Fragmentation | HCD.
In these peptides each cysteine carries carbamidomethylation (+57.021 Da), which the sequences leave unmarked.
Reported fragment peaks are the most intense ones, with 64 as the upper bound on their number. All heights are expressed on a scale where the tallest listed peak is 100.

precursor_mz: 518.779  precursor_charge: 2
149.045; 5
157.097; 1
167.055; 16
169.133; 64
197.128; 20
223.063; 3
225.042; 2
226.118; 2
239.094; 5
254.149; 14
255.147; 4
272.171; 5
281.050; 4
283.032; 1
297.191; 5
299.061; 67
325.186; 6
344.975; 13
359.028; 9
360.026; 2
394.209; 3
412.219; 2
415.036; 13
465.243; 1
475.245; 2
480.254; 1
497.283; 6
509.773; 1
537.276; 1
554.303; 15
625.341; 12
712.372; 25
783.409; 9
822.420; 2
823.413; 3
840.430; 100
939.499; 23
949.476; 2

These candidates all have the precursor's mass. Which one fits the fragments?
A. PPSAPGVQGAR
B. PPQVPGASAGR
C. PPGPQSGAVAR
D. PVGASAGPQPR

D - PVGASAGPQPR. b and y ions matched in the spectrum: 1 for A, 1 for B, 1 for C and 12 for D.

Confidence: confident, 99%
Fragment ions:
mz,ion
157.097,int VG
169.133,a2
197.128,b2
226.118,int PQ
254.149,b3
255.147,y2-NH3
272.171,y2
297.191,a4
325.186,b4
394.209,b5-H2O
412.219,b5
465.243,b6-H2O
480.254,y4-NH3
497.283,y4
509.773,precursor-H2O^2
537.276,y5-NH3
554.303,y5
625.341,y6
712.372,y7
783.409,y8
822.420,y9-H2O
840.430,y9
939.499,y10